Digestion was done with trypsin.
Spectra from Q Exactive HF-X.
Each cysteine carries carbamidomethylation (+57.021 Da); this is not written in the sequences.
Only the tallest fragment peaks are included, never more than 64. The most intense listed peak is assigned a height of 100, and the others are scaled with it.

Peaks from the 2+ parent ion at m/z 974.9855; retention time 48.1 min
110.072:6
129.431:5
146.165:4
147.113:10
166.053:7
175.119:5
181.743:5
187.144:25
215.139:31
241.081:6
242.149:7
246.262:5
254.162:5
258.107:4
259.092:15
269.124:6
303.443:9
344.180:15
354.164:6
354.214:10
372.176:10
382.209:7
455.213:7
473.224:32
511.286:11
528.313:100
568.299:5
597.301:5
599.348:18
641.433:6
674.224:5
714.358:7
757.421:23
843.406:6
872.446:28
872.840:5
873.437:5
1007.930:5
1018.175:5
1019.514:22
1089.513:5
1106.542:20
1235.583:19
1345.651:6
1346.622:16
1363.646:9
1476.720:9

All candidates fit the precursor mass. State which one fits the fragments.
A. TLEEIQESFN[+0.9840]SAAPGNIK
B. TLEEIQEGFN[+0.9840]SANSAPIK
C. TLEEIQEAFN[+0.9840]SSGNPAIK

Option A. Matches (b and y ions) = 15 for A, 10 for B and 11 for C.

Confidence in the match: high, 90%
Marked peaks: 147.11 -> y1+, 187.14 -> a2+, 215.14 -> b2+, 241.08 -> EE-H2O internal, 242.15 -> IQ internal, 258.11 -> QE internal, 259.09 -> EE internal, 269.12 -> PGN internal, 344.18 -> b3+, 354.16 -> LEE-H2O internal, 372.18 -> LEE internal, 382.21 -> PGNI internal, 455.21 -> b4-H2O+, 473.22 -> b4+, 511.29 -> y5-NH3+, 528.31 -> y5+, 568.30 -> b5-H2O+, 599.35 -> y6+, 714.36 -> b6+, 757.42 -> y8+, 843.41 -> b7+, 872.45 -> y9+, 1019.51 -> y10+, 1089.51 -> y11-NH3+, 1106.54 -> y11+, 1235.58 -> y12+, 1345.65 -> y13-H2O+, 1346.62 -> y13-NH3+, 1363.65 -> y13+, 1476.72 -> y14+